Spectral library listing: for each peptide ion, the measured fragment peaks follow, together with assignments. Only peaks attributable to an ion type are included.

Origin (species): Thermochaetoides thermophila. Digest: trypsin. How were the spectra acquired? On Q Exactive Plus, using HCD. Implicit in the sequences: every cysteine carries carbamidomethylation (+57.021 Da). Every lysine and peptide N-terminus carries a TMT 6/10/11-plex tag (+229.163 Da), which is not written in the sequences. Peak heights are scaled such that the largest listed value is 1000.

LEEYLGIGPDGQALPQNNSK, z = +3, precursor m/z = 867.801
- ion at 916.504, 1000 [y6]
- ion at 1047.591, 481 [b7]
- ion at 934.507, 416 [b6]
- ion at 1104.610, 237 [b8]
- ion at 230.170, 235 [cleaved tag]
- ion at 877.484, 196 [b5]
- ion at 458.755, 190 [y6²⁺]
- ion at 691.392, 181 [y4]
- ion at 764.401, 167 [b4]
- ion at 376.274, 144 [y1]
- ion at 1029.586, 113 [y7]
- ion at 270.107, 96 [int. GPD]
- ion at 899.476, 86 [y6-NH3]
- ion at 577.349, 73 [y3]
- ion at 226.118, 68 [int. PQ]
- ion at 327.130, 66 [int. GPDG]
- ion at 1100.625, 63 [y8]
- ion at 601.338, 61 [b3]
- ion at 398.166, 59 [int. PDGQ]
- ion at 136.075, 55 [immonium Y]
- ion at 819.453, 53 [y5]
- ion at 463.307, 49 [y2]
Estimated confidence: very strong, 99%

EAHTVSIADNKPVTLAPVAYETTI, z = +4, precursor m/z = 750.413
- ion at 1053.600, 1000 [b16²⁺]
- ion at 812.955, 843 [b11²⁺]
- ion at 136.075, 443 [immonium Y]
- ion at 702.736, 434 [b16³⁺]
- ion at 542.306, 419 [b11³⁺]
- ion at 268.165, 323 [int. APV]
- ion at 1018.082, 286 [b15²⁺]
- ion at 233.149, 240 [y2]
- ion at 641.361, 235 [b14³⁺]
- ion at 197.128, 226 [int. PV]
- ion at 427.731, 213 [b6²⁺]
- ion at 334.681, 207 [b4²⁺]
- ion at 418.725, 204 [b6-H2O²⁺]
- ion at 230.170, 202 [cleaved tag]
- ion at 169.133, 196 [int. PV-CO]
- ion at 475.268, 182 [b7-H2O²⁺]
- ion at 325.676, 174 [b4-H2O²⁺]
- ion at 519.792, 154 [b8²⁺]
- ion at 203.102, 147 [int. TT]
- ion at 679.056, 139 [b15³⁺]
- ion at 607.680, 136 [b13³⁺]
- ion at 384.215, 135 [b5²⁺]
- ion at 961.539, 125 [b14²⁺]
- ion at 298.175, 114 [int. PVT]
- ion at 911.016, 112 [b13²⁺]
- ion at 185.092, 111 [int. TT-H2O]
- ion at 293.112, 111 [int. YE]
- ion at 577.304, 104 [b9²⁺]
- ion at 1187.180, 95 [b19²⁺]
Estimated confidence: very strong, 99%